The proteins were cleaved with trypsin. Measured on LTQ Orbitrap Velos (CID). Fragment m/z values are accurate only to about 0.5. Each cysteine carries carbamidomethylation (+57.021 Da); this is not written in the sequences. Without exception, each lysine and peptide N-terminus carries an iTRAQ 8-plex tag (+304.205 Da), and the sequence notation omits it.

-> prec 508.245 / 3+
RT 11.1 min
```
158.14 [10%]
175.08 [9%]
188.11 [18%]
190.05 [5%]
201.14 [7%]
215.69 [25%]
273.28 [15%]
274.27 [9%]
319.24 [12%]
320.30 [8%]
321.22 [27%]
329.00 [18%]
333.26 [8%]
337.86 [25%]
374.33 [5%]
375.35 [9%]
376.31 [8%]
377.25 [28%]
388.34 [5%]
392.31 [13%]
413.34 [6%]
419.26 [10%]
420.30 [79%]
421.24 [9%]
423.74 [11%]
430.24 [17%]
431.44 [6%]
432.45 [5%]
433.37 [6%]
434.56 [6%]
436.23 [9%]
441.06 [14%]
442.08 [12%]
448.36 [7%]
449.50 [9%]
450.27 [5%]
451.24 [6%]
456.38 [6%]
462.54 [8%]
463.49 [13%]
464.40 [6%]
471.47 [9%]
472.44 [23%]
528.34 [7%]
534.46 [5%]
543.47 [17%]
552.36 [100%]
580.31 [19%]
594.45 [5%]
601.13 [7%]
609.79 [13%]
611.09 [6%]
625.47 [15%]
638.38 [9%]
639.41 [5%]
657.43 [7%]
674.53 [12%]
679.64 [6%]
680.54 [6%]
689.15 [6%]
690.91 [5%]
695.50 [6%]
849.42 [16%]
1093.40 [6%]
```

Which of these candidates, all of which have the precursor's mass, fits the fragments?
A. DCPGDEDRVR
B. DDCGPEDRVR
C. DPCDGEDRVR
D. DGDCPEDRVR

A, that is, DCPGDEDRVR.

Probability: 0.99
Explained peaks:
* 158.14 = y1-NH3
* 175.08 = y1
* 215.69 = y3^2
* 273.28 = y4^2
* 274.27 = y2
* 337.86 = y5^2
* 392.31 = a1
* 413.34 = y3-NH3
* 420.30 = b1
* 421.24 = b1 iso1
* 423.74 = y7^2
* 430.24 = y3
* 463.49 = y8-H2O^2
* 472.44 = y8^2
* 528.34 = y4-NH3
* 543.47 = y9-H2O^2
* 552.36 = a2 or y9^2
* 580.31 = b2
* 625.47 = b8^2
* 849.42 = b5
* 1093.40 = b7